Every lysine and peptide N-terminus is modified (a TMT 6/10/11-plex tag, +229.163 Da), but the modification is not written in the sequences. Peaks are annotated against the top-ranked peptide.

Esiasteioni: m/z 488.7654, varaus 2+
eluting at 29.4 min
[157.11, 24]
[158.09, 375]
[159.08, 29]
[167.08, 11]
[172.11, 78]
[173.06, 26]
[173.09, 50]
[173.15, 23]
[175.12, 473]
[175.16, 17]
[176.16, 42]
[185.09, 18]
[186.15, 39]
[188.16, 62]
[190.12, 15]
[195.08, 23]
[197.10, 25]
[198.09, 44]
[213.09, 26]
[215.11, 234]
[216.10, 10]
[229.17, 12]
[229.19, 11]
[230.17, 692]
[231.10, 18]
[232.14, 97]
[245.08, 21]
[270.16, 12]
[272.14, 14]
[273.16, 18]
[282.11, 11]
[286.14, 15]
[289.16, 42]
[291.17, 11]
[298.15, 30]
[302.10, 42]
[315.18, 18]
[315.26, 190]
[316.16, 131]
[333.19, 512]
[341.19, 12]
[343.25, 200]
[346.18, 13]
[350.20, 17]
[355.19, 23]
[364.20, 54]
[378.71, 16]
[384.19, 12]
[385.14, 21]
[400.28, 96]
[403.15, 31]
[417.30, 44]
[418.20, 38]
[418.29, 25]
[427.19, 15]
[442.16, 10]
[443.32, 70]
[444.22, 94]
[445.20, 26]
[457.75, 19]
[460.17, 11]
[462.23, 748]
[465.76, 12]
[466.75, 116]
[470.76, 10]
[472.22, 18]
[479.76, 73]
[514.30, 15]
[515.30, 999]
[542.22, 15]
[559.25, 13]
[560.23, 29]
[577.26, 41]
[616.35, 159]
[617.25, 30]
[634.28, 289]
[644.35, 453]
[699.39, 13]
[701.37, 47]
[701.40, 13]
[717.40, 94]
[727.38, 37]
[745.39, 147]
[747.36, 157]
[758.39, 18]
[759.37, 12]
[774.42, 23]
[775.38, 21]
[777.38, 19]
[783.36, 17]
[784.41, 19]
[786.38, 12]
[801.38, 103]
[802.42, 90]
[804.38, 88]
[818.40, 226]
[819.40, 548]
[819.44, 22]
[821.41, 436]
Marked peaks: 515.30 (b3), 462.23 (y4), 230.17 (cleaved tag), 333.19 (y3), 175.12 (y1), 644.35 (b4), 158.09 (y1-17), 634.28 (y6), 215.11 (y2-17), 343.25 (b1), 315.26 (a1), 616.35 (a4), 745.39 (b5), 316.16 (y3-17), 232.14 (y2), 400.28 (b2), 444.22 (y4-18), 717.40 (a5), 802.42 (b6), 479.76 (p-18^2), 302.10 (internal GDE), 577.26 (y5), 727.38 (b5-18), 403.15 (internal GDET), 617.25 (y6-17), 159.08 (internal TG), 560.23 (y5-17), 173.06 (internal GD), 213.09 (internal ET-18), 445.20 (y4-17), 157.11 (y1-18), 774.42 (a6), 245.08 (internal DE), 784.41 (b6-18), 315.18 (y3-18), 231.10 (internal ET), 559.25 (y5-18)
Interpretation: LGDETGR
Probability correct: 0.99
Chemical formula: C37[13C]4H70N11[15N]O15
Precursor mass error: -2.6 ppm
Share of listed intensity explained: 69%
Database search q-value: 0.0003
Taxon: Drosophila melanogaster
Observed mass: 975.516 Da
Order not fixed by the main ion series: none

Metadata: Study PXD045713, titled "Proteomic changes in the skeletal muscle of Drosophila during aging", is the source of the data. The sample was obtained from Drosophila melanogaster. Sample conditions: run type: fraction series; strain: w1118; material: thorax (skeletal muscle), male; mixed conditions: age 1 week and 8 weeks; fraction: 4. The protease here was trypsin. Spectra were recorded on Orbitrap Fusion using HCD fragmentation.